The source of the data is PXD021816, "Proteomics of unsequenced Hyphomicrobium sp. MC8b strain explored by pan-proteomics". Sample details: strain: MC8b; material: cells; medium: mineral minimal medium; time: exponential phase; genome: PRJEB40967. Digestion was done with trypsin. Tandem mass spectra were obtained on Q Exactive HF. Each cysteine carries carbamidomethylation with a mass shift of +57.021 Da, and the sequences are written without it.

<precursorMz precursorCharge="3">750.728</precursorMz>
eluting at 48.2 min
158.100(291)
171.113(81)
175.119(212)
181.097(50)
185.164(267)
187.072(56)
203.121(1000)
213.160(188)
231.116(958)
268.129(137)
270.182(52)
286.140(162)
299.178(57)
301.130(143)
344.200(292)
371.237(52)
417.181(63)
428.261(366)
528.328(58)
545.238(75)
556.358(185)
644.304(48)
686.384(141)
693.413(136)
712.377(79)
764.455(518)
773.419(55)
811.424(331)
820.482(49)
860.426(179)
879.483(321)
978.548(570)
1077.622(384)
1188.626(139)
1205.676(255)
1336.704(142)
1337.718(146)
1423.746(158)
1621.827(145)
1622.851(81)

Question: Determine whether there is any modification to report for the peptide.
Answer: No, none to report.

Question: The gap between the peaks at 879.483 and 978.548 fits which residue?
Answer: The step is 99.065; valine (V) has residue mass 99.068 and matches it.

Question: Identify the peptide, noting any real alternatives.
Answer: MVIVGEPTSMQVVDAHKGPVR
Conf.: secure

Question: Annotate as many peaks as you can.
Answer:
ion	m/z
y_1	175.119
VI-CO internal	185.164
GE internal	187.072
a_2	203.121
VI internal	213.160
b_2	231.116
VGE-H2O internal	268.129
IVG internal	270.182
VGE internal	286.140
b_3	344.200
y_3	371.237
PTSM internal	417.181
y_4	428.261
PTSMQ internal	545.238
y_5	556.358
PTSMQV internal	644.304
y_6	693.413
y_13++	712.377
y_7	764.455
y_15++	811.424
y_8	879.483
y_9	978.548
y_10	1077.622
y_11-NH3	1188.626
y_11	1205.676
y_12	1336.704
y_12 13C	1337.718
y_13	1423.746
y_15	1621.827

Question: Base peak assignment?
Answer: m/z 203.121, ion a_2, the first 2 residues (MV), charge 1+, minus CO.

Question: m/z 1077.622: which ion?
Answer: m/z 1077.622 is assigned as y_10, that is, the last 10 residues (VVDAHKGPVR), charge 1+.